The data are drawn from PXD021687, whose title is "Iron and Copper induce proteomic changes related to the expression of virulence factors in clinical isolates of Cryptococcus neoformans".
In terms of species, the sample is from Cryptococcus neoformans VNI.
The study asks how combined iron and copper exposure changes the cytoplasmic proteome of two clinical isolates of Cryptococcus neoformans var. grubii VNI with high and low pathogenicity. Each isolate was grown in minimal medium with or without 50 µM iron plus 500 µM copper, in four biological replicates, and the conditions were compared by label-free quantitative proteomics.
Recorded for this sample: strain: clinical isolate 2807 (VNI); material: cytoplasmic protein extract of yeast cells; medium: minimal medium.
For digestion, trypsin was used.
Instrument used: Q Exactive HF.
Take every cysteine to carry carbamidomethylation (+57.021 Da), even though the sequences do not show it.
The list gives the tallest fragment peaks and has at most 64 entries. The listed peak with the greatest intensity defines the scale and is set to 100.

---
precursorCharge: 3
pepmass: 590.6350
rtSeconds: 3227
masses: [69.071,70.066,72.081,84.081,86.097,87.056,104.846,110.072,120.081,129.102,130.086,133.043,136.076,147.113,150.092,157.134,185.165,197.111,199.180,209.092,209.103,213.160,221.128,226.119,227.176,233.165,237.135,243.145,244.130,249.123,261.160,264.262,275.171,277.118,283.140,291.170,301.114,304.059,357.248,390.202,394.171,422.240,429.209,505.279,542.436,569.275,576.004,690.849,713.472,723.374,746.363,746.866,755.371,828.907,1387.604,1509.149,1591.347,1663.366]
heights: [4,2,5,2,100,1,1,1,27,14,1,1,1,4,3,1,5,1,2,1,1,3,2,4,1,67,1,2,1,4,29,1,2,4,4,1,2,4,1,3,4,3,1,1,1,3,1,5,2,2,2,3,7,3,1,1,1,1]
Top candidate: IFEGNKPTNSIM[Oxidation]FQK
ID confidence: almost certain
Could also be: none close
Mods: oxidation on M12 | Explained intensity: 83% | Bond coverage: 7 of 14 | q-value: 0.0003 | Protein: Glucose-6-phosphate isomerase (CNAG_03916, J9VJ43) | Location: 469-483
Peak identities: imm(L/I) (86.097); a2 (233.165); b2 (261.160); imm(F) (120.081); y1-H2O (129.102); y13++ (755.371); y12++ (690.849); int(FE) (277.118); y1 (147.113); int(FE-CO) (249.123); y3 (422.240); b3 (390.202); y14++ (828.907); y13-NH3++ (746.866); y4 (569.275); int(NK) (243.145); int(EGN) (301.114); y13-CH4SO++ (723.374); imm(P) (70.066); imm(K-NH3) (84.081); y13-H2O++ (746.363); y2 (275.171); b4-H2O (429.209); y4-CH4SO (505.279); y1-NH3 (130.086); imm(N) (87.056)